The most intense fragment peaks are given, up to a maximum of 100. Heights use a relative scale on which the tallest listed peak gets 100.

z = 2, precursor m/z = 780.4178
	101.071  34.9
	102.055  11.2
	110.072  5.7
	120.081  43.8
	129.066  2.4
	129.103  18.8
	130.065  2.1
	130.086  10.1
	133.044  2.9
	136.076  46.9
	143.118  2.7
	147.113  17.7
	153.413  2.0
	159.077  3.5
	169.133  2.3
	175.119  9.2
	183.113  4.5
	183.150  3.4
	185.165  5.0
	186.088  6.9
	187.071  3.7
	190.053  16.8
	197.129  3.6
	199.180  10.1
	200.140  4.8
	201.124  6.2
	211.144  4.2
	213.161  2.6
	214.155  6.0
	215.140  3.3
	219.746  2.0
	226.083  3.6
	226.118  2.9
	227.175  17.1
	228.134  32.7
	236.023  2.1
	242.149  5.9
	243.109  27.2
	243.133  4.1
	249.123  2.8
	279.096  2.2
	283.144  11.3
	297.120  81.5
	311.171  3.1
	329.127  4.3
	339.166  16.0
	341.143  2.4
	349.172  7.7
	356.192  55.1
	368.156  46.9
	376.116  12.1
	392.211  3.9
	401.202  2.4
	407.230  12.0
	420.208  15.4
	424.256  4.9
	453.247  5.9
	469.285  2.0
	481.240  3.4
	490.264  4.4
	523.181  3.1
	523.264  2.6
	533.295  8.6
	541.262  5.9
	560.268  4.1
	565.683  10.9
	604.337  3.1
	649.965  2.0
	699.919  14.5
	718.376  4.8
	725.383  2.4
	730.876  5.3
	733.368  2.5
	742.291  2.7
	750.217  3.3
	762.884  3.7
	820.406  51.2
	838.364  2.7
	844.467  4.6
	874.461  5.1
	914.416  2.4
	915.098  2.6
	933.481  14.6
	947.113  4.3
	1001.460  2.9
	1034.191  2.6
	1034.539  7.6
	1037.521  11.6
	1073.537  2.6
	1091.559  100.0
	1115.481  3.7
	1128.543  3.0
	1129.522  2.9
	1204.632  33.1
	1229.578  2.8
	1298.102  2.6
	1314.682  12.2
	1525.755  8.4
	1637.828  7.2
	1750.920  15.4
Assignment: INQIGTISEAIAS[Formyl]SK (45%); INQIGTISEAIASS[Formyl]K (45%)
Same sequence; the site is what is uncertain.
Protein: phosphopyruvate hydratase (Tb10.70.4740, Q38BV6)
Protein's organism: Trypanosoma brucei
Measured neutral mass: 1558.821 Da
Peak assignments, taking the likeliest candidate: y1 at 147.113, y3 at 349.172, y4 at 420.208, y5 at 533.295, y6 at 604.337, y7 at 733.368, y8 at 820.406, y9 at 933.481, y10 at 1034.539, y11 at 1091.559, y12 at 1204.632, b2 at 228.134, b3 at 356.192, b4 at 469.285, y1-H2O at 129.103, y1-NH3 at 130.086, y11-H2O at 1073.537, y13-H2O at 1314.682, b3-NH3 at 339.166, a2 at 200.140, internal ISEA at 401.202, imm. Q at 101.071, imm. E at 102.055

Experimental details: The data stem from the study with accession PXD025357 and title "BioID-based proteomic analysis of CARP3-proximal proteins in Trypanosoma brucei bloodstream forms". The sample is from Trypanosoma brucei. Experimental condition: material: cells; time: bloodstream form. The protease used was trypsin. What were the spectra measured on? Q Exactive. The software merged each recognised isotope cluster into one peak at charge 1.